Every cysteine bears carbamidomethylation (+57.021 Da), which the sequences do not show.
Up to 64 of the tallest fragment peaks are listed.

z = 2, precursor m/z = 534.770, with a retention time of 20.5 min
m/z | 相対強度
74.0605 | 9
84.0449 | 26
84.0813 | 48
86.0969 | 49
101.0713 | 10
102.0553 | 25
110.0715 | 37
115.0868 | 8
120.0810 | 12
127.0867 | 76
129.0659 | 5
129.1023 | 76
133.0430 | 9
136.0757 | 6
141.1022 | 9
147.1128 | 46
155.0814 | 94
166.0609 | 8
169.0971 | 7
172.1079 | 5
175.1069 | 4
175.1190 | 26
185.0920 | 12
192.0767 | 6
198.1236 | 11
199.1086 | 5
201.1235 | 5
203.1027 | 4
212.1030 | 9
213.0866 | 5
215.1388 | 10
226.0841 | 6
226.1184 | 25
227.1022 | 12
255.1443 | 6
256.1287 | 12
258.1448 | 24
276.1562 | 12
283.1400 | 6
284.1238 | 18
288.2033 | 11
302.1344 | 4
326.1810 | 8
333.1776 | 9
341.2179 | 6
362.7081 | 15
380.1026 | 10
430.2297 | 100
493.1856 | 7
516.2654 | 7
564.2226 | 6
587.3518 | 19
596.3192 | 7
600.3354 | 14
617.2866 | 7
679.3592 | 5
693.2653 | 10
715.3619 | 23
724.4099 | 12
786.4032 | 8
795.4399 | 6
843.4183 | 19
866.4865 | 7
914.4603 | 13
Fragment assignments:
ion	m/z
y_1	147.11
y_2	276.16
y_3	333.18
y_4	430.23
y_6	600.34
y_7	715.36
y_8	786.40
y_9	843.42
y_10	914.46
b_2	155.08
b_3	226.12
b_4	283.14
y_1-H2O	129.10
y_2-H2O	258.14
a_2	127.09
a_3	198.12
a_4	255.14
internal-AG-CO	101.07
internal-AG	129.07
internal-PA-CO	141.10
internal-PA	169.10
internal-PGE	284.12
E-H2O immonium	84.04
K-NH3 immonium	84.08
L/I immonium	86.10
E immonium	102.06
Sequences that fit:
1) GPAGAN[Deamidated]GLPGEK - 99%
Modified residues: deamidation on N6; Chemical formula: C45H73N13O17; Explained intensity: 68%; Bonds covered: 9 of 11; From protein: Collagen type III alpha 1 chain (COL3A1, A0A8C0MYN9); Taxon: Canis lupus; Measured neutral mass: 1067.525 Da; Order not shown by the fragments: G1-P2, G7-L8

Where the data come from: Species of origin: Canis lupus familiaris. Proteolysis was carried out with trypsin. The measurements were made on Q Exactive Plus.